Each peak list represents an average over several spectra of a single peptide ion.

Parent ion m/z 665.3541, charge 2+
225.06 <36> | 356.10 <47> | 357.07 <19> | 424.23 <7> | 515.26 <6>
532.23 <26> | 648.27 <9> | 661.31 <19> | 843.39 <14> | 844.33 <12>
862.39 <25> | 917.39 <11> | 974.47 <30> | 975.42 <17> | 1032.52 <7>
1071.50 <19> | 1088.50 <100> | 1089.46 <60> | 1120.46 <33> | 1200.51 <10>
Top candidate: IQNLEAENSALK
How sure: 90%
Modified residues: none
Formula: C56H96N16O21
Explained intensity: 74%
Backbone bonds with an ion: 4 of 11
Order not shown by the fragments: I1-Q2, L4-A6, N8-K12
Marked peaks: 532.23 y5, 661.31 y6, 974.47 y9, 1088.50 y10, 356.10 b3, 515.26 y5-17, 843.39 y8-18, 1071.50 y10-17, 225.06 b2-17, 975.42 y9 iso1, 1089.46 y10 iso1

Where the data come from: Sample organism: Zea mays. How were the ions fragmented? By HCD. MS2 resolution: low (0.5 m/z tolerance).